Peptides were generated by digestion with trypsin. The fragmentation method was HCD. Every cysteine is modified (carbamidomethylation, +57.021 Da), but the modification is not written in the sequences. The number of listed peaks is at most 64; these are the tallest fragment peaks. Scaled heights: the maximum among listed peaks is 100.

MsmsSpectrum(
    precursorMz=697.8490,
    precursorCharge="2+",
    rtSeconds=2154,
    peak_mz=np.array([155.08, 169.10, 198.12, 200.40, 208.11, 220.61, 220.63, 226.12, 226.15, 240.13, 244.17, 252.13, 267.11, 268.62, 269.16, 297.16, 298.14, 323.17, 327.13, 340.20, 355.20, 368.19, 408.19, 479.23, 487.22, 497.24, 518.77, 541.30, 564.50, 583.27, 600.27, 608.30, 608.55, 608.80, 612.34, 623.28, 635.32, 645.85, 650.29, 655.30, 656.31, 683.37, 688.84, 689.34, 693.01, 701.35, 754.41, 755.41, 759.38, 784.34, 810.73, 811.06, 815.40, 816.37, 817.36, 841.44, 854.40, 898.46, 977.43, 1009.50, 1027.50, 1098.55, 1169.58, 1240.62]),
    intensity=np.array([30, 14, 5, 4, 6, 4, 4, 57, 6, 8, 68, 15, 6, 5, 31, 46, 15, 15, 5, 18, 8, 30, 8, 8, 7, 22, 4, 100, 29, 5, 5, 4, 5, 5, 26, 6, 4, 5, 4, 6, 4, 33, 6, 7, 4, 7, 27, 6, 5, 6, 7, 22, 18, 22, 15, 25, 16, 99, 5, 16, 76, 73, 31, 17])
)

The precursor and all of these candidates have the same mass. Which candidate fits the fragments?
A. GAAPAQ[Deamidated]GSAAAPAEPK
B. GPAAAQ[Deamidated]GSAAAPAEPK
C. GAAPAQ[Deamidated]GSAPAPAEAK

Option: B; peptide: GPAAAQ[Deamidated]GSAAAPAEPK.

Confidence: confident
Fragment matches:
541.30	y5
898.46	y10
1027.50	y11
1098.55	y12
244.17	y2
226.12	b3
297.16	b4
683.37	y7
1169.58	y13
269.16	a4
368.19	b5
155.08	b2
754.41	y8
612.34	y6
841.44	y9
497.24	b6
340.20	a5
1240.62	y14
854.40	b11
1009.50	y11-H2O
298.14	int PAE
169.10	int PA
240.13	int PAA
355.20	y3-H2O
479.23	b6-H2O
689.34	p-NH3++
226.15	y2-H2O
688.84	p-H2O++
208.11	b3-H2O
623.28	b8-H2O
198.12	a3